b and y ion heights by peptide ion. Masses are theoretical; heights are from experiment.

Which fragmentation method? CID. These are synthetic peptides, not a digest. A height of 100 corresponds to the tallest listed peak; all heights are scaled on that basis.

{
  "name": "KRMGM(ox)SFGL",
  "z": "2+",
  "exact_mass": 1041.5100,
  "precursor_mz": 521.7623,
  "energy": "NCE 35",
  "mz_values": [189.123,285.203,336.192,427.704,456.215,473.265,620.301,707.333,758.321,854.401,914.422],
  "intensity_values": [22.2,22.2,22.2,100.0,55.6,11.1,33.3,11.1,22.2,22.2,22.2],
  "ion": ["y2","b2","y3","b7^2","b8^2","b4","b5","b6","y7","b7","y8"]
}

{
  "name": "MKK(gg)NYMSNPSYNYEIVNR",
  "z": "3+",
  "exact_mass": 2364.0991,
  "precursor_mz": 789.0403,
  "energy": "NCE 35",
  "mz_values": [260.143,289.162,388.230,390.197,397.214,454.235,455.717,499.233,501.314,502.281,535.767,556.255,579.283,604.781,616.324,627.809,630.357,648.297,684.831,728.347,729.829,779.387,793.420,868.382,875.399,907.463,910.427,932.420,989.445,997.459,1038.979,1053.489,1070.526,1096.001,1111.502,1117.537,1157.559,1254.611,1295.587,1368.654,1455.686],
  "intensity_values": [2.0,9.0,22.0,1.0,1.0,1.0,3.0,3.0,35.0,12.0,3.0,23.0,2.0,9.0,5.0,100.0,62.0,28.0,20.0,5.0,49.0,12.0,12.0,28.0,4.0,64.0,15.0,11.0,30.0,13.0,20.0,4.0,35.0,7.0,48.0,3.0,13.0,28.0,2.0,2.0,1.0],
  "ion": ["b2","y2","y3","b5^2","y6^2","y7^2","b6^2","b7^2","y4","b3","y8^2","b8^2","y9^2","b9^2","b4","y10^2","y5","b10^2","y11^2","y12^2","b11^2","b5","y6","b13^2","y14^2","y7","b6","y15^2","b15^2","b7","b16^2","y16^2","y8","b17^2","b8","y17^2","y9","y10","b10","y11","y12"]
}

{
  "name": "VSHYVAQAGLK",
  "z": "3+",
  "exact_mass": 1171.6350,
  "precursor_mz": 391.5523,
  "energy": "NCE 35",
  "mz_values": [130.602,147.113,159.113,187.108,194.631,244.119,258.661,260.197,294.179,317.218,324.167,329.171,343.713,425.245,428.719,457.230,487.230,493.775,513.772,516.314,537.291,586.298,587.351,657.336,686.420,785.394,849.483,913.453],
  "intensity_values": [10.1,19.0,1.3,1.3,6.3,2.5,13.9,15.2,43.0,55.7,7.6,25.3,12.7,7.6,13.9,6.3,20.3,10.1,3.8,70.9,100.0,24.0,68.4,22.8,19.0,5.1,3.8,1.3],
  "ion": ["y2^2","y1","y3^2","b2","y4^2","b4^2","y5^2","y2","y6^2","y3","b3","b6^2","y7^2","y8^2","b8^2","b9^2","b4","y9^2","b10^2","y5","y10^2","b5","y6","b6","y7","b7","y8","b9"]
}

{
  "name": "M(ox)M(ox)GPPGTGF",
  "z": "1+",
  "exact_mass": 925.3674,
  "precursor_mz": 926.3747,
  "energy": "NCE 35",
  "mz_values": [449.152,478.230,546.205,575.282,603.227,632.304,704.274,761.296,779.339],
  "intensity_values": [5.0,10.0,2.0,100.0,9.0,87.0,23.0,19.0,13.0],
  "ion": ["b4","y5","b5","y6","b6","y7","b7","b8","y8"]
}

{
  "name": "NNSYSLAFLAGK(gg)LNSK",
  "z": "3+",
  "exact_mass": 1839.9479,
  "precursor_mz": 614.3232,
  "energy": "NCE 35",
  "mz_values": [229.093,234.145,316.125,348.188,352.208,380.719,416.238,461.272,472.780,479.188,546.314,566.221,581.833,638.375,681.891,690.849,703.410,747.391,750.342,760.431,763.422,804.412,806.938,831.468,847.928,863.960,897.410,944.552,1010.494,1081.531,1091.621],
  "intensity_values": [20.0,3.0,6.0,8.0,1.0,11.0,20.0,15.0,8.0,2.0,11.0,3.0,20.0,17.0,41.0,2.0,6.0,3.0,5.0,34.0,71.0,2.0,100.0,19.0,3.0,15.0,5.0,5.0,2.0,1.0,1.0],
  "ion": ["b2","y2","b3","y3","y5^2","y6^2","y7^2","y4","y8^2","b4","y9^2","b5","y10^2","y11^2","y12^2","b12^2","y5","b13^2","b7","y6","y13^2","b14^2","y14^2","y7","b15^2","y15^2","b8","y8","b9","b10","y9"]
}

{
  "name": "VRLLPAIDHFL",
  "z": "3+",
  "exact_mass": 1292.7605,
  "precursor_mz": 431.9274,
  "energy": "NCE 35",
  "mz_values": [241.676,279.170,290.202,322.674,325.721,369.261,382.263,406.719,416.229,482.345,508.306,531.256,581.840,597.853,644.340,650.435,715.377,812.430],
  "intensity_values": [7.0,2.0,77.0,79.0,85.0,5.0,88.0,100.0,10.0,76.0,11.0,92.0,30.0,4.0,79.0,68.0,23.0,10.0],
  "ion": ["b4^2","y2","b5^2","y5^2","b6^2","b3","b7^2","y7^2","y3","b4","b9^2","y4","b10^2","y10^2","y5","b6","y6","y7"]
}

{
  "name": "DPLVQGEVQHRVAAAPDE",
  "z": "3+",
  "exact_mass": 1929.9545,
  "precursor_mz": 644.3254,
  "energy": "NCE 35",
  "mz_values": [213.087,263.087,326.171,360.140,425.239,431.177,553.298,573.251,596.807,630.328,672.320,679.862,689.839,715.381,739.362,750.900,753.868,786.418,803.403,834.944,859.945,892.458],
  "intensity_values": [3.0,2.0,8.0,18.0,8.0,4.0,3.0,3.0,2.0,2.0,2.0,2.0,6.0,6.0,1.0,16.0,28.0,100.0,24.0,6.0,13.0,55.0],
  "ion": ["b2","y2","b3","y3","b4","y4","b5","y6","y11^2","b11^2","y7","b12^2","y13^2","b13^2","b7","b14^2","y14^2","b15^2","y15^2","b16^2","y16^2","b17^2"]
}

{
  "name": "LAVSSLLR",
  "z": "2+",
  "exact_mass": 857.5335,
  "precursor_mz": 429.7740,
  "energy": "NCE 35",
  "mz_values": [175.119,185.128,244.663,284.197,288.203,337.713,371.229,373.232,401.287,458.261,488.319,571.345,575.351,674.420,684.429,745.457],
  "intensity_values": [4.0,42.0,2.0,23.0,6.0,17.0,6.0,2.0,11.0,3.0,16.0,3.0,61.0,100.0,3.0,10.0],
  "ion": ["y1","b2","y4^2","b3","y2","y6^2","b4","y7^2","y3","b5","y4","b6","y5","y6","b7","y7"]
}